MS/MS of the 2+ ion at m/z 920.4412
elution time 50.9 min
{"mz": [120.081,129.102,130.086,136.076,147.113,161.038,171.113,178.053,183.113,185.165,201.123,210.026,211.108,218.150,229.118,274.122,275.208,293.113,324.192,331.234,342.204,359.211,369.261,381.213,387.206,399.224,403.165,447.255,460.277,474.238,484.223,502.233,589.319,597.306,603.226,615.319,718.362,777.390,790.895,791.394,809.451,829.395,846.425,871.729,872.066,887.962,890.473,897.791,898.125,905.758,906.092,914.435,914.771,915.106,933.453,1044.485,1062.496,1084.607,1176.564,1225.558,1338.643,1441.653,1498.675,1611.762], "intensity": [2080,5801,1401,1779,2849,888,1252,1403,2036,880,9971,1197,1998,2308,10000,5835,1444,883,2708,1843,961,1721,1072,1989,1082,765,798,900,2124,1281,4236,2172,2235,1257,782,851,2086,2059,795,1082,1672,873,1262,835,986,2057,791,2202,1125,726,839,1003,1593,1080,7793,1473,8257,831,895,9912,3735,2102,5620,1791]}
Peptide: EVLGCLYESQEEELAK
Estimated probability: 99%
PTMs: none | Chemical formula: C79H126N18O30S | Calculated mass: 1838.8608 Da | Mass error: +3.8 ppm | Explained intensity: 76% | Bond coverage: 14 of 15 | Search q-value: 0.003 | Source protein: NACHT, LRR and PYD domains-containing protein 7 (NLRP7, Q8WX94) | Neutral mass: 1838.868 Da | Order taken from the database: E1-V2
Labelled peaks:
b2: 229.118
a2: 201.123
y10: 1225.558
y9: 1062.496
y8: 933.453
int. LGC: 274.122
y1-H2O: 129.102
y13: 1498.675
b5-H2O: 484.223
y11: 1338.643
y1: 147.113
b3-H2O: 324.192
y2: 218.150
y5: 589.319
b5: 502.233
y4: 460.277
y12: 1441.653
y6: 718.362
b2-H2O: 211.108
b4-H2O: 381.213
y3: 331.234
y14: 1611.762
Imm-Y: 136.076
y9-H2O: 1044.485
y1-NH3: 130.086
a5: 474.238
y7: 846.425
b6-H2O: 597.306
int. LG: 171.113
int. LGCL: 387.206
b3: 342.204
int. GC: 161.038
int. YE: 293.113
y7-NH3: 829.395
b6: 615.319
b4: 399.224

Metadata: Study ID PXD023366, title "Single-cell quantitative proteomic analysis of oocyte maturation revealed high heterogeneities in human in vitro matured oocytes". The sample was sourced from Homo sapiens. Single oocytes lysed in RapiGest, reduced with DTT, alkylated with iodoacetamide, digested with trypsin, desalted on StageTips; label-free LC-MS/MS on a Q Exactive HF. Experimental condition: material: oocyte (single cell); time: germinal vesicle stage; treatment: none (immature). The protease used was trypsin. Measured on Q Exactive HF (HCD).